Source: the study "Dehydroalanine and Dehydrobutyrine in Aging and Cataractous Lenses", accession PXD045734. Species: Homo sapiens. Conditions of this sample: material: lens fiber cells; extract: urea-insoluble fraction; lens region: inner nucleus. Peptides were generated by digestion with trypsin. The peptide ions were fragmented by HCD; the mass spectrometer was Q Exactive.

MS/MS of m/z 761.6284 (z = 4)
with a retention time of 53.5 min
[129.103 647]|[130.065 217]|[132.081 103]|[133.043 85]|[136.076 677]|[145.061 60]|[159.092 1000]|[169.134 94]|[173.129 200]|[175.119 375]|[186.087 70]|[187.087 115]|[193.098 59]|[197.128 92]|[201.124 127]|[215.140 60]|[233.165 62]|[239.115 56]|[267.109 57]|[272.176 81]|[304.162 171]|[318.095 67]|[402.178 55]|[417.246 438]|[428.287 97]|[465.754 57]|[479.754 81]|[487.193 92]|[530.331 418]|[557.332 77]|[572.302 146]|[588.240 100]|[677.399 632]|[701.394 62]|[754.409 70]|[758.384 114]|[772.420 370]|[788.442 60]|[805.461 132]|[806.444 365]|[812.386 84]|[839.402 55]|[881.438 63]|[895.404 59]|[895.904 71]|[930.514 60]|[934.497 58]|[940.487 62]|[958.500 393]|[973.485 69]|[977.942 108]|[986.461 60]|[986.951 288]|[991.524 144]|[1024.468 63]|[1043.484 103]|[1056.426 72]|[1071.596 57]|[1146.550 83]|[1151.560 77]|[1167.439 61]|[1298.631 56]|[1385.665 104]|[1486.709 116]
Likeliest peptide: SLKVESGAWIGYEHTSFC[Carbamidomethyl]GQ[Deamidated]QFILER [0.65] or SLKVESGAWIGYEHTSFC[Carbamidomethyl]GQQ[Deamidated]FILER [0.35]
Protein match: Beta-crystallin A3 (CRYBA1, P05813)
Observed mass: 3042.484 Da
Annotated peaks under the best match: 159.092 (immonium W), 136.076 (immonium Y), 677.399 (y5), 417.246 (y3), 530.331 (y4), 958.500 (b9), 175.119 (y1), 772.420 (b8), 986.951 (y16(2+)), 173.129 (a2), 304.162 (y2), 991.524 (y8), 805.461 (y6), 201.124 (b2), 1486.709 (y12), 977.942 (y16-H2O(2+)), 1385.665 (y11), 1043.484 (y17(2+)), 428.287 (b4), 487.193 (internal GYEH), 133.043 (immonium C(cam)), 812.386 (y13(2+)), 479.754 (b9(2+)), 1151.560 (y9), 557.332 (b5), 754.409 (b8-H2O), 940.487 (b9-H2O), 701.394 (b7), 145.061 (internal SG), 788.442 (y6-NH3), 934.497 (y7), 1071.596 (b10), 267.109 (internal EH), 239.115 (internal HT), 1298.631 (y10), 402.178 (internal SGAW)